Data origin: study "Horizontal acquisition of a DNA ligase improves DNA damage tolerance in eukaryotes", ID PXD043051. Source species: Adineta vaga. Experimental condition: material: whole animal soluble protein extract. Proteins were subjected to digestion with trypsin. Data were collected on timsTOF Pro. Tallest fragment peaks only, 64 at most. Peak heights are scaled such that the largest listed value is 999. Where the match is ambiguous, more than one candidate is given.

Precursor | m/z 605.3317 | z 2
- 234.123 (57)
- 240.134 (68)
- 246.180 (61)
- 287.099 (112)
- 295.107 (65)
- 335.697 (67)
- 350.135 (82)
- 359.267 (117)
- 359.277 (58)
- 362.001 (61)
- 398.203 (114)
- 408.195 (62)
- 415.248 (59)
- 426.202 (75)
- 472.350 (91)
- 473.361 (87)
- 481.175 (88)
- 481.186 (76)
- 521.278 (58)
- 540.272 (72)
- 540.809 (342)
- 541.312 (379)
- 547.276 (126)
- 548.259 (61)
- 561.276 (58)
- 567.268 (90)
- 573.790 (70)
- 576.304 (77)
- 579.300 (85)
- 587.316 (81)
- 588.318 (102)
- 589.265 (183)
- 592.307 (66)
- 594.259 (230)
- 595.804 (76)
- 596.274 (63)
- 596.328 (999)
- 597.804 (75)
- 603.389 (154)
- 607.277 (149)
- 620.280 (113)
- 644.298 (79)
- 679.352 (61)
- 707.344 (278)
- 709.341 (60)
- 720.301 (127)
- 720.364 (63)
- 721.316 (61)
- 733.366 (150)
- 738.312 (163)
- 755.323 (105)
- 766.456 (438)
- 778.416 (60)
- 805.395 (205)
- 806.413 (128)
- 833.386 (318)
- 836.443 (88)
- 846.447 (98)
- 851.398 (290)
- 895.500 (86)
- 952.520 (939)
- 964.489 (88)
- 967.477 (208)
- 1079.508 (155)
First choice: EKGEYMLIVK (near certain, 99%)
Elemental formula: C55H92N12O16S; Mass error: +1.1 ppm; Cleavages seen: 8 of 9; Order not shown by the fragments: V9-K10
Marked peaks: prec-H2O^2 at 596.328, y8 at 952.520, y6 at 766.456, y9^2 13C at 541.312, y9^2 at 540.809, b7-H2O at 833.386, b7 at 851.398, b5-H2O at 589.265, b6 at 738.312, y5 at 603.389, b5 at 607.277, b6-H2O at 720.301, y3 at 359.267, y4 at 472.350, internal GEYM at 481.175, b8 at 964.489, y7 at 895.500, internal GEY at 350.135, b7^2 at 426.202, b2-H2O at 240.134, internal YML at 408.195, y2 at 246.180, internal YMLI at 521.278